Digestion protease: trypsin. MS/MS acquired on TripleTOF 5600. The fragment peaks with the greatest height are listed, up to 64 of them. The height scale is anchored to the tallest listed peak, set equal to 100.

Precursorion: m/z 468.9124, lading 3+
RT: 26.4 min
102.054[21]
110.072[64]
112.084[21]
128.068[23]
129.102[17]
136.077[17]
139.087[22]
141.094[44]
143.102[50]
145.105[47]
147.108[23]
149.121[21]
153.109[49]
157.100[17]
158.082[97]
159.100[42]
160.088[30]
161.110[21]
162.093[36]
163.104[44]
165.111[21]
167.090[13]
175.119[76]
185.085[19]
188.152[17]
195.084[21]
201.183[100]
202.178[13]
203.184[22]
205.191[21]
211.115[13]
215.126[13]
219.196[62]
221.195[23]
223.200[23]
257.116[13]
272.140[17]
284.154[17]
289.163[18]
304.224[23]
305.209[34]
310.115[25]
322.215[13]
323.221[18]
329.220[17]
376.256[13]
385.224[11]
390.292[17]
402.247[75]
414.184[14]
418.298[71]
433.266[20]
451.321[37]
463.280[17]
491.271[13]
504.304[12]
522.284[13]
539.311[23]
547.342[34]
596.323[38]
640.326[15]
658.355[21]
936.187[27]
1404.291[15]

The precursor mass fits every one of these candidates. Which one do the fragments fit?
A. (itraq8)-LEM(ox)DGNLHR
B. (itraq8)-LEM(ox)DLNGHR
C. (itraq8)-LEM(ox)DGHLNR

(C)
Ion types: b and y; matched: 5 for A, 4 for B and 7 for C.

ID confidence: very strong
Peak annotations:
175.119  y(1)
289.163  y(2)
402.247  y(3)
539.311  y(4)
596.323  y(5)
418.298  b(1)
547.342  b(2)
272.140  y(2)-17
385.224  y(3)-17
522.284  y(4)-17
310.115  internal DGH
102.054  immonium E
110.072  immonium H